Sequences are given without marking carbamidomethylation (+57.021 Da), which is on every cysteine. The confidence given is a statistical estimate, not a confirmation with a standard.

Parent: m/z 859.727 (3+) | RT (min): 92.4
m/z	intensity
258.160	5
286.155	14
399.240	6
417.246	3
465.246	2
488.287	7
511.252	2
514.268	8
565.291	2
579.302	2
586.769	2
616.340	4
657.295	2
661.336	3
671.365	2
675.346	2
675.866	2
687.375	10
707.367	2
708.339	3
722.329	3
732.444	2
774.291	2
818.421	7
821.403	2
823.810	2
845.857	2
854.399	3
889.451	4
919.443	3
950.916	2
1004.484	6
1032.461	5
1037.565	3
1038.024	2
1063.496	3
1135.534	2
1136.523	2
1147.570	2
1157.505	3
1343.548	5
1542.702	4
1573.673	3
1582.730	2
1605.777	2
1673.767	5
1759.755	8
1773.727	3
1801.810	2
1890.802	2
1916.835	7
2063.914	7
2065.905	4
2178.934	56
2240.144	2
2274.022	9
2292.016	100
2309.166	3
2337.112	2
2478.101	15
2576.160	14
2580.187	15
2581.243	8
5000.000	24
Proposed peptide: VWIDFDQMHGNVMDAMAQAIER
How sure: 0.99
Mods: none
Molecular formula: C111H169N31O34S3
Intensity explained: 68%
Bond coverage: 18 of 21
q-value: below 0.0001
Stretches of unproven order: G10-V12, E21-R22
Peak identities: a2 (258.160); b2 (286.155); b3 (399.240); y3 (417.246); y4 (488.287); b4 (514.268); b9(2+) (586.769); y5 (616.340); b5 (661.336); y6 (687.375); y7 (818.421); y8 (889.451); y9 (1004.484); y18(2+) (1032.461); y10 (1135.534); y14 (1542.702); b13 (1573.673); y15 (1673.767); b15 (1759.755); y16 (1801.810); b16 (1890.802); y17 (1916.835); y18 (2063.914); y19 (2178.934); b20 (2274.022); y20 (2292.016); y21 (2478.101)

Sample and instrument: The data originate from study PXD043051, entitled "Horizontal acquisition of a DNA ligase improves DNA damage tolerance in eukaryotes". Sample from Adineta vaga. Proteolytic enzyme: trypsin. Mass spectrometer: timsTOF Pro.